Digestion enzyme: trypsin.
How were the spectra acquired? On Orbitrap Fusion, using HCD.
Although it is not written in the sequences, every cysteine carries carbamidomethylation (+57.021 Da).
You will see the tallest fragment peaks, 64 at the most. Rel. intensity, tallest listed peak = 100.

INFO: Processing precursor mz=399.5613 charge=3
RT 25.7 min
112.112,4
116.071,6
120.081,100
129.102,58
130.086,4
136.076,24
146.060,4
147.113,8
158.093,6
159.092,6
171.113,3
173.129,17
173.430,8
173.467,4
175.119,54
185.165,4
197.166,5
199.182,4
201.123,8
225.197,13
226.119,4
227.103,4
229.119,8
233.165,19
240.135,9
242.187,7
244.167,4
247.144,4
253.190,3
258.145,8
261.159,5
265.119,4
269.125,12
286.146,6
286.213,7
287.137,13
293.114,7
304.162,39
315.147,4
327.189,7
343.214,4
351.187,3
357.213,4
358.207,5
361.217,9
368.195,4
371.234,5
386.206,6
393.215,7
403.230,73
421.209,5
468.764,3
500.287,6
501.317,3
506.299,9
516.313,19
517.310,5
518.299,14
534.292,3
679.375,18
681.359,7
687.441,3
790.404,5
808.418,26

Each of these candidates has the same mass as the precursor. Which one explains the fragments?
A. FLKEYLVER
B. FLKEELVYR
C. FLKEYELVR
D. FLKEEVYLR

Option A.

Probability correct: 0.99
What each peak is: Imm-F at 120.081, Imm-Y at 136.076, y1-NH3 at 158.093, y1 at 175.119, int. VE-CO at 201.123, int. VE at 229.119, a2 at 233.165, int. KE-H2O at 240.135, int. LK at 242.187, int. KE at 258.145, b2 at 261.159, int. EY-CO at 265.119, y2-H2O at 286.146, y2-NH3 at 287.137, int. EY at 293.114, y2 at 304.162, y3-NH3 at 386.206, y3 at 403.230, int. KEY at 421.209, y7++ at 468.764, b4-H2O at 500.287, y4 at 516.313, b4 at 518.299, int. LKEY at 534.292, y5 at 679.375, b5 at 681.359, y6-H2O at 790.404, y6 at 808.418